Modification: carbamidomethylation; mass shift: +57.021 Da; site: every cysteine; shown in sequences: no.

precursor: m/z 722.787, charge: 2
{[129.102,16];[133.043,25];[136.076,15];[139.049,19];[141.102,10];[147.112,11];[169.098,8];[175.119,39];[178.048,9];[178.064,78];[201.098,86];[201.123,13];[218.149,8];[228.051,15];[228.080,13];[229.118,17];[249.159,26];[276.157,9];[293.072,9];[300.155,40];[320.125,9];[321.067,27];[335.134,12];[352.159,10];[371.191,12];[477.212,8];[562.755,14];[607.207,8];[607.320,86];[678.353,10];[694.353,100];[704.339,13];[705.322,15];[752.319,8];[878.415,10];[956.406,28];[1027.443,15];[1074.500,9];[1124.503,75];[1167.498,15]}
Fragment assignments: {"y10": 1124.503, "y8": 956.406, "b2": 321.067, "a1": 133.043, "y1-18": 129.102, "y9": 1027.443, "y10^2": 562.755, "y1": 147.112, "a2": 293.072, "y6": 752.319}
Candidate: CCPAGFTCDTQK
Assignment confidence: 90%
Modified residues: only the fixed ones | Matched intensity: 24% | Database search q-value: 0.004 | Species: Homo sapiens | Termini: one end was not made by the enzyme | Order taken from the database: G5-F6, T7-Q11

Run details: Sample organism: Homo sapiens. Sample conditions: strain: MDA-MB-231; material: cells; health: breast adenocarcinoma; medium: DMEM with 10% fetal bovine serum; extract: perchloric acid extraction (5%). For digestion, trypsin was used. Spectra were acquired by HCD fragmentation; the instrument was Orbitrap Exploris 240.